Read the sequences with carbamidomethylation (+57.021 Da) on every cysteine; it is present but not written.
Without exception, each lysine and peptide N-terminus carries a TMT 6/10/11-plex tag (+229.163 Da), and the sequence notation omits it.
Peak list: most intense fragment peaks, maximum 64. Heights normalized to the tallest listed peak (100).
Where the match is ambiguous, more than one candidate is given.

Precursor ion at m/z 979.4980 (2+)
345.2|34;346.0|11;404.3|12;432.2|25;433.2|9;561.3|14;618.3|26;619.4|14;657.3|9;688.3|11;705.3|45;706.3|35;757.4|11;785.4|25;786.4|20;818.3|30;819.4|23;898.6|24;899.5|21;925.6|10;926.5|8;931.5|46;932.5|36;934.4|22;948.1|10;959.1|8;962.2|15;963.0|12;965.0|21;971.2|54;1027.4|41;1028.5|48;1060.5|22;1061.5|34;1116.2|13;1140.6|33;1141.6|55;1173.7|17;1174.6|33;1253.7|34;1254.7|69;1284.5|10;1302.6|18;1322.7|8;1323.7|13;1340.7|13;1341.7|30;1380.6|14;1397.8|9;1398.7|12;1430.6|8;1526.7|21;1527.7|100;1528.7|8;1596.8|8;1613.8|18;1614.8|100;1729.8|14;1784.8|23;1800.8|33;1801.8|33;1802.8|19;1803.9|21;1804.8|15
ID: DSPQQLELLSGPCER
Confidence in the match: very high, 99%
Other contenders: -
Chemical formula: C79[13C]4H137N22[15N]O29S; Calculated monoisotopic mass: 1956.9778 Da; Protein: Interferon alpha/beta receptor 2 (IFNAR2, P48551); Stretches of unproven order: P3-Q4, P12-R15
Peak labels:
mz,ion
345.2,b1
404.3,a2
432.2,b2
433.2,b2 isotope
561.3,y4
618.3,y5
657.3,b4
688.3,y6-NH3
705.3,y6
757.4,a5
785.4,b5
818.3,y7
898.6,b6
931.5,y8
1027.4,b7
1060.5,y9
1140.6,b8
1173.7,y10
1253.7,b9
1284.5,y11-NH3
1322.7,b10-H2O
1323.7,b10-NH3
1340.7,b10
1380.6,b11-NH3
1397.8,b11
1526.7,y13
1596.8,y14-NH3
1613.8,y14

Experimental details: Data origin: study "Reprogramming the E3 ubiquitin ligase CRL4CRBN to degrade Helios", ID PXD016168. This one is from Homo sapiens. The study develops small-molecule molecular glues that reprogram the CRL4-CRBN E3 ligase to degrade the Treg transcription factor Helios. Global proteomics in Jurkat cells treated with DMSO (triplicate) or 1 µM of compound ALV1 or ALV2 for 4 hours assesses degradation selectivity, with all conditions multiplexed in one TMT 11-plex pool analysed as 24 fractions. Experimental condition: run type: fraction series; strain: Jurkat; material: cells; health: T-cell acute lymphoblastic leukemia cell line; time: 4 hours; tmt channels: vehicle (DMSO) x3, ALV1 1 µM, ALV2 1 µM; fraction: 3. Proteolysis was carried out with trypsin. Instrument = Orbitrap Fusion Lumos; fragmentation = CID. Fragment m/z values are accurate only to about 0.5.